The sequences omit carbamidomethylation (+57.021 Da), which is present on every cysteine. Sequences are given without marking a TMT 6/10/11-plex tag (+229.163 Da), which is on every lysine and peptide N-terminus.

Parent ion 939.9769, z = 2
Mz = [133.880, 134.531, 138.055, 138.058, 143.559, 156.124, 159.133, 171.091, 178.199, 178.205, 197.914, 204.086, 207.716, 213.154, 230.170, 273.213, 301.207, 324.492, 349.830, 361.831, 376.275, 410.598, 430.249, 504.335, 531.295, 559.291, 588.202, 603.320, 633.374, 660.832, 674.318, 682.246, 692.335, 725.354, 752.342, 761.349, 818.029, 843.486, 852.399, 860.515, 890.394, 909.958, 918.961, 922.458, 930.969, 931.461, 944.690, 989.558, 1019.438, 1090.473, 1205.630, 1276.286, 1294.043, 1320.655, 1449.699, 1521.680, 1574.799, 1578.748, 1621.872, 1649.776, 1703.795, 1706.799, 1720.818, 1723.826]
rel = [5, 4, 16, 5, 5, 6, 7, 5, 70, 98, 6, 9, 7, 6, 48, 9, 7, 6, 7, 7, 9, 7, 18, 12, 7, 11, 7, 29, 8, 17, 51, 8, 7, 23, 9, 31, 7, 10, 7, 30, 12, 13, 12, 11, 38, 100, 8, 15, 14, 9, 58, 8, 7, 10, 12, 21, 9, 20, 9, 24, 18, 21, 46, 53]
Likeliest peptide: AEEDSEEAREQK
Estimated confidence: very high
Mods: only the fixed ones
Formula: C71[13C]8H129N19[15N]2O31
Theoretical neutral mass: 1877.9372 Da
Bonds covered: 11 of 11
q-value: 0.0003
Precursor neutral mass: 1877.939 Da
Residues whose order the peaks leave open: none
Identified fragments: 230.170 [cleaved tag], 273.213 [a1], 301.207 [b1], 376.275 [y1], 430.249 [b2], 504.335 [y2], 531.295 [a3], 559.291 [b3], 603.320 [y8++], 633.374 [y3], 660.832 [y9++], 674.318 [b4], 725.354 [y10++], 752.342 [b11++], 761.349 [b5], 843.486 [y5-NH3], 860.515 [y5], 890.394 [b6], 930.969 [precursor-H2O++], 931.461 [precursor-NH3++], 989.558 [y6], 1019.438 [b7], 1090.473 [b8], 1205.630 [y8], 1320.655 [y9], 1449.699 [y10], 1578.748 [y11]

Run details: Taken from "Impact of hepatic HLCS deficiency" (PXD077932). Sample source (organism): Mus musculus. Recorded for this sample: run type: fraction series; material: liver; genotype: Hlcs floxed; time: 24 h fasted; tmt mix: eGFP-injected control and iCre-injected Hlcs liver knockout; fraction: 18. The sample was digested using trypsin. MS/MS on Orbitrap Fusion Lumos, fragmentation by HCD.